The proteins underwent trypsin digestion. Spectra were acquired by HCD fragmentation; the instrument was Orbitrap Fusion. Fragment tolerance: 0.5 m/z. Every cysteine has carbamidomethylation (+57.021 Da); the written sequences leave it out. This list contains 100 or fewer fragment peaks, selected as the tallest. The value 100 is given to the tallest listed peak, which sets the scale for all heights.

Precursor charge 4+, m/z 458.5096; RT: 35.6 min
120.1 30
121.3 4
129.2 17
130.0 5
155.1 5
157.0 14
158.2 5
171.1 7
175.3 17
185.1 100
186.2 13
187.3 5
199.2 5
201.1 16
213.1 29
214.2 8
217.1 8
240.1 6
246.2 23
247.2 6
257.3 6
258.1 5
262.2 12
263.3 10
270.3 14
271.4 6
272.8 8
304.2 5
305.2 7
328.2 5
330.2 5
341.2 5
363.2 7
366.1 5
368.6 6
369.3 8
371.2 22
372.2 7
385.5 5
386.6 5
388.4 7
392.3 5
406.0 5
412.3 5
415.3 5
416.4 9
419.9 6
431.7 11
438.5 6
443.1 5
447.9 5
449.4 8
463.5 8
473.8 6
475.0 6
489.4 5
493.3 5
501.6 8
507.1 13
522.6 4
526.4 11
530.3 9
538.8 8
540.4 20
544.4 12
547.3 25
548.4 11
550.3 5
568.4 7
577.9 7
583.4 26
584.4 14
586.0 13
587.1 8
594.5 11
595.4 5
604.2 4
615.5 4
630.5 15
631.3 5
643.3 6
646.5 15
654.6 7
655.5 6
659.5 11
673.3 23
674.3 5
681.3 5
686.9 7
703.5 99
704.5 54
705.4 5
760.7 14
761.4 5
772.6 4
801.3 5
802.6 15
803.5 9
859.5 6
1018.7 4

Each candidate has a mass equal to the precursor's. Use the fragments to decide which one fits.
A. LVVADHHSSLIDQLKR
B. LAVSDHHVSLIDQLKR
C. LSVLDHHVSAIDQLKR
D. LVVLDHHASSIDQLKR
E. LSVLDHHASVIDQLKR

The peptide is LVVLDHHASSIDQLKR (D). Looking at matched b and y ions, we get 18 for A, 19 for B, 16 for C, 23 for D and 16 for E.

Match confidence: confident
Labelled peaks:
- 175.3: y1
- 185.1: a2
- 213.1: b2
- 272.8: y4^2+
- 416.4: y3
- 473.8: y8^2+
- 526.4: y4-18
- 530.3: b10^2+
- 540.4: b5
- 544.4: y4
- 646.5: y11^2+
- 659.5: y5
- 703.5: y12^2+
- 760.7: y13^2+
- 772.6: y6